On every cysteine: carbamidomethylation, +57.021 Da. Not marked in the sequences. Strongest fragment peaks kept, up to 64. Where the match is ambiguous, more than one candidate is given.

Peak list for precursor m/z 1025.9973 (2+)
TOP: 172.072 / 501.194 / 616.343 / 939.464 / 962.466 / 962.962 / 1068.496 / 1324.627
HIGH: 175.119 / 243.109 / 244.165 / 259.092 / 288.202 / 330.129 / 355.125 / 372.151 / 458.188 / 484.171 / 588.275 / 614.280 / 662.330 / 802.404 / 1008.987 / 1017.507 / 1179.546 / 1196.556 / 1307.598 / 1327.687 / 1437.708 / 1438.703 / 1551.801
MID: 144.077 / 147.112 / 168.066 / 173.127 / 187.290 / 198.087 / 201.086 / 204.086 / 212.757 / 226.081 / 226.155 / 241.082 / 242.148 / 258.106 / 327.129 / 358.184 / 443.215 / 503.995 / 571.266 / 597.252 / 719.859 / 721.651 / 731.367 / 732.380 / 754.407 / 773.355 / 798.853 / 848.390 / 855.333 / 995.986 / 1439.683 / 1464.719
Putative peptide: [Carbamyl]-QAEELIQQEHADQAEIR
Estimated probability: 99%
Modifications: carbamylation on the N-terminus
Chemical formula: C84H135N27O33
Calculated mass: 2049.9716 Da
Error: +4.1 ppm
Explained intensity: 64%
Protein: Interferon-induced protein with tetratricopeptide repeats 3 (IFIT3, O14879)
Species: Homo sapiens
Order not shown by the fragments: Q13-E15
Fragment annotation: 144.077 (a1); 172.072 (b1); 175.119 (y1); 201.086 (AE internal); 226.081 (b2-NH3); 241.082 (EE-H2O internal); 242.148 (IQ internal); 243.109 (b2); 258.106 (QE internal); 259.092 (EE internal); 288.202 (y2); 330.129 (AEE internal); 355.125 (b3-NH3); 372.151 (b3); 443.215 (AEEL internal); 484.171 (b4-NH3); 501.194 (b4); 597.252 (b5-NH3); 614.280 (b5); 616.343 (y5); 731.367 (y6); 773.355 (b13-H2O^2); 802.404 (y7); 939.464 (y8); 1068.496 (y9); 1179.546 (y10-NH3); 1196.556 (y10); 1307.598 (y11-NH3); 1324.627 (y11); 1437.708 (y12); 1438.703 (y12 iso1)

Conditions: Sample: Homo sapiens. Sample conditions: material: lung tissue; clinical group: adjacent non-tumor lung; method: label-free LC-MS/MS, Q Exactive, basic reversed-phase fractionation; fraction: bRPLC fraction 11. Proteins were digested with trypsin. Precursor fragmentation: HCD.